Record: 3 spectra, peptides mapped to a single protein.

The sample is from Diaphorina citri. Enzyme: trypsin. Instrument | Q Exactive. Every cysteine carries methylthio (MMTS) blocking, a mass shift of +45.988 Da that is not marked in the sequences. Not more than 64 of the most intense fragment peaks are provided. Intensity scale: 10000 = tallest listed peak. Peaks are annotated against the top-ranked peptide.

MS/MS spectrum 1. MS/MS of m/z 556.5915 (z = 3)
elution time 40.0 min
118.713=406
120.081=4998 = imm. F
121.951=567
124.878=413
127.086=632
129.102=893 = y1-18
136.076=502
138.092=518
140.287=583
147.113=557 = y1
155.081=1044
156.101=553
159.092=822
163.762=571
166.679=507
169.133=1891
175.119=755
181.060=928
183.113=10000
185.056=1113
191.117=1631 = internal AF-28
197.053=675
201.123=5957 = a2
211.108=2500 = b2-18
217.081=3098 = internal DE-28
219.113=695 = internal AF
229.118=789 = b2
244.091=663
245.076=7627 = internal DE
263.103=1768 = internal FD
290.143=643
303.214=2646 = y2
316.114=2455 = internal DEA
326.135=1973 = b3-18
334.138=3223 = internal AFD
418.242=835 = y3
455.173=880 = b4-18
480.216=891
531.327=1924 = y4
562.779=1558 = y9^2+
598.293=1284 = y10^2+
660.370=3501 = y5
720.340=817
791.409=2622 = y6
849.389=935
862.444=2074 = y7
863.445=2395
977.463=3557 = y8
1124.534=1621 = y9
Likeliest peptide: EVDEAFDAMEIDRK - firm

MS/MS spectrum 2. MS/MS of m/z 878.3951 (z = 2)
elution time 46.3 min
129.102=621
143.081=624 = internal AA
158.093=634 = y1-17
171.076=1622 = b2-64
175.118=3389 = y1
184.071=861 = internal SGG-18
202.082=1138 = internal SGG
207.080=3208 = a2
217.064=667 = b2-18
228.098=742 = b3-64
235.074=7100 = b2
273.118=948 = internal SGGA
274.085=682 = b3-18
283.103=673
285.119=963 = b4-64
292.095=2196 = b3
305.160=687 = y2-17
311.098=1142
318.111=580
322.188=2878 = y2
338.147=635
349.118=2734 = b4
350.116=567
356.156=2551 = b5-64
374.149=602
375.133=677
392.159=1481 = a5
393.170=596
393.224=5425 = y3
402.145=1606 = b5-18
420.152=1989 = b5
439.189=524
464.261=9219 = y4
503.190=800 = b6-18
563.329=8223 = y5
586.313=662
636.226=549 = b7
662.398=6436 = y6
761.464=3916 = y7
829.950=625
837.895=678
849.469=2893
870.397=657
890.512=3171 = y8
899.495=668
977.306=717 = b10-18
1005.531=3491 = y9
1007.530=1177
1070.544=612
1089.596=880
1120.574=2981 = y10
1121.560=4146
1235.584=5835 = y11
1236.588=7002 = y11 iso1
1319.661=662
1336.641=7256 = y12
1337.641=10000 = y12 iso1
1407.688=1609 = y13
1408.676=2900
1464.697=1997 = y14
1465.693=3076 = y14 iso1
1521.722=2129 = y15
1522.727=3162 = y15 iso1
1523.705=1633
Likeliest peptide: M[Oxidation]SGGATDDDEVVVAAFR - firm

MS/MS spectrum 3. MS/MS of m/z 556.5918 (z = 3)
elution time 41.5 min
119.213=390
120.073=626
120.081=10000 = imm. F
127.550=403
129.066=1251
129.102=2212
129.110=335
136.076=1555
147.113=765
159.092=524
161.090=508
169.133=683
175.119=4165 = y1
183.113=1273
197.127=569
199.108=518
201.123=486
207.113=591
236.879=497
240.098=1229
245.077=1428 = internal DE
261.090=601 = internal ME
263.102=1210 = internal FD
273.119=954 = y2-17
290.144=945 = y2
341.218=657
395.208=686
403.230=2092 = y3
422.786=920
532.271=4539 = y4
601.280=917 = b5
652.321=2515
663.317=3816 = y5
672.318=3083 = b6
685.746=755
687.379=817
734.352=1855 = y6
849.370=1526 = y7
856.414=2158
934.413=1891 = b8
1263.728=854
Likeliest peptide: KEVDEAFDAMEIDR - firm

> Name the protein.
Myosin regulatory light chain 2 (LOC103515034, A0A3Q0J580).

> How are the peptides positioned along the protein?
MSGGATDDDEVVVAAFR (54-70), KEVDEAFDAMEIDR (97-110), EVDEAFDAMEIDRK (98-111).

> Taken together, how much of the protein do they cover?
A total of 32 of 131 residues (24%).